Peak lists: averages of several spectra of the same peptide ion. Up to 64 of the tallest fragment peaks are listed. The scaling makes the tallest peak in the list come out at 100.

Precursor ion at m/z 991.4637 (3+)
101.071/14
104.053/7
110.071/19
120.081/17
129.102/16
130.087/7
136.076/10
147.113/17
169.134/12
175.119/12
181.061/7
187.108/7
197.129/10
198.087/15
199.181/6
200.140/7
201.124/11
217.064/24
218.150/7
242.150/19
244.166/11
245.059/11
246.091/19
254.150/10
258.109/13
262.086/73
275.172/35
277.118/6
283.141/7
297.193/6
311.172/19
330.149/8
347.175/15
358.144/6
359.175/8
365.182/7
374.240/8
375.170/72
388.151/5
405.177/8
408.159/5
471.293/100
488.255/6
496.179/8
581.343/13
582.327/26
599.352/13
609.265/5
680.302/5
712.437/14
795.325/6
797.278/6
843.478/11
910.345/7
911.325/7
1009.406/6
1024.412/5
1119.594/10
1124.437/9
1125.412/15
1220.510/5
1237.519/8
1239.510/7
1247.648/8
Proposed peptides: {"M(+15.99)NIIN(+0.98)GGEHADNN(+0.98)VDIQEFMIQPVGAK": 0.50, "M(+15.99)NIIN(+0.98)GGEHADN(+0.98)NVDIQEFMIQPVGAK": 0.35, "M(+15.99)NIINGGEHADN(+0.98)N(+0.98)VDIQEFMIQPVGAK": 0.15}
Too few site-determining ions to place the modification firmly.
Organism: Escherichia coli
Peak annotations, assuming the first: y1 (147.11) | y2 (218.15) | y3 (275.17) | y4 (374.24) | y5 (471.29) | y6 (599.35) | y7 (712.44) | y8 (843.48) | y10 (1119.59) | y11 (1247.65) | b2 (262.09) | b3 (375.17) | b4 (488.26) | y1-H2O (129.10) | y1-NH3 (130.09) | y2-H2O (200.14) | y2-NH3 (201.12) | y6-NH3 (582.33) | b2-CH4SO (198.09) | b2-NH3 (245.06) | b3-CH4SO (311.17) | b3-NH3 (358.14) | a3 (347.18) | int. PV-CO (169.13) | int. PV (197.13) | int. IQ (242.15) | int. PVG (254.15) | int. QE (258.11) | int. EF (277.12) | int. QEF (405.18) | int. EFM (408.16) | immonium Q (101.07) | immonium M (104.05) | immonium H (110.07) | immonium F (120.08)

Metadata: The sample derives from Escherichia coli. Frag. method: HCD.